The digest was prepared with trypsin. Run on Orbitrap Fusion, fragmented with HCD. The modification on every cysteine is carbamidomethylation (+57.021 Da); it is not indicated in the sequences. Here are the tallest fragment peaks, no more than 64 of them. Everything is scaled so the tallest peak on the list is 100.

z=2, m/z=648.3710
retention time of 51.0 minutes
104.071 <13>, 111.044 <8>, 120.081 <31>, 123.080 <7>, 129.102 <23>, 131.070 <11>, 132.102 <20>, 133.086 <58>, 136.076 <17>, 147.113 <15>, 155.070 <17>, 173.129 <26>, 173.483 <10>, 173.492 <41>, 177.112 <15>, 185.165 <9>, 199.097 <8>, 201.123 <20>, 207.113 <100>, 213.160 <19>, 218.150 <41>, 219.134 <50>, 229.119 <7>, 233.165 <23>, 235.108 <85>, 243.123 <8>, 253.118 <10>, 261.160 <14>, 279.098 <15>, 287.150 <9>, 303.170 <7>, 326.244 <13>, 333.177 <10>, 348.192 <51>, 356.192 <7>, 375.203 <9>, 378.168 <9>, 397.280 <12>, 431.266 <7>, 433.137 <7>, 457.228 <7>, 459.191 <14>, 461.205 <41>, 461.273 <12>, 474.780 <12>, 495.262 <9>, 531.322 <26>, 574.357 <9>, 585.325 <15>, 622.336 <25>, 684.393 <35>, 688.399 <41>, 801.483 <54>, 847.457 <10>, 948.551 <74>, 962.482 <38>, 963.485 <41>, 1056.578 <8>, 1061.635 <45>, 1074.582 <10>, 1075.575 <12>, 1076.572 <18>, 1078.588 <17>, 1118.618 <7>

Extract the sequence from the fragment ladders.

Since the precursor at m/z 648.3710 has charge 2+, its neutral mass is 1294.727 Da.

y ladder, read from the C-terminal end, beginning with water plus a proton (19.018):
y1 147.113: +128.095 = K
y2 218.150: +71.037 = A
y3 333.177: +115.027 = D
y4 461.273: +128.096 = K
y5 574.357: +113.084 = L/I
y6 688.399: +114.042 = N
y7 801.483: +113.084 = L/I
y8 948.551: +147.068 = F
y9 1061.635: +113.084 = L/I
The last y ion falls 234.10 short of MH+, which corresponds to tentatively A + Y, or F + S, or H + P, order unknown

Here is the b series, read from the N-terminus and starting from a proton (1.007):
b2 235.108: +234.101 = tentatively A + Y, or F + S, or H + P, order unknown
b3 348.192: +113.084 = L/I
b4 495.262: +147.070 = F
b? 1078.588: +583.326 = a gap that this step does not resolve
From the last b ion to the whole peptide (MH+, less water): 199.14 = tentatively A + K, order unknown

That gives [234.101]LFLNLKDAK; these steps do not settle the rest. Mass does not tell L from I, so L stands for either.

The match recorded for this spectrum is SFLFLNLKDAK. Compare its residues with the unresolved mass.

SF accounts for the 234.101 gap (calc. 234.100).
The whole peptide comes to 1294.729 Da, against 1294.727 measured.

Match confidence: 99%
Assignments:
y1+: 147.113
y2+: 218.150
y3+: 333.177
y4+: 461.273
y5+: 574.357
y6+: 688.399
y7+: 801.483
y8+: 948.551
y8++: 474.780
y9+: 1061.635
y9++: 531.322
b2+: 235.108
b3+: 348.192
b4+: 495.262
b9+: 1078.588
y1-H2O+: 129.102
y2-NH3+: 201.123
a2+: 207.113
int FL-CO: 233.165
int FL: 261.160
int FLN: 375.203
Imm-F: 120.081